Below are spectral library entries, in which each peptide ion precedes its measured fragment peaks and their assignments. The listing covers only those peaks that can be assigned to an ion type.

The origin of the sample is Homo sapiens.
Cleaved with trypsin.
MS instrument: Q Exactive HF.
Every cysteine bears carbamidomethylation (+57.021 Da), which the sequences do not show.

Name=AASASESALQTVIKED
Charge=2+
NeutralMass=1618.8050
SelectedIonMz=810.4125
        Mass         Int.   annotation
     115.087           42           a2
     143.082           55           b2
     159.077           33  internal AS
     201.124           20  internal TV
     212.104           72       b3-H2O
     230.115           53           b3
     242.187           28  internal IK
     245.078           22       y2-H2O
     283.142           37       b4-H2O
     391.184          100           y3
     504.268           38           y4
     704.387           35           y6
     815.413           24       y7-NH3
     945.531           25           y8
    1016.562           20           y9
    1103.603           47          y10
    1232.638           20          y11
    1319.676           46          y12
END
Probability correct: 0.99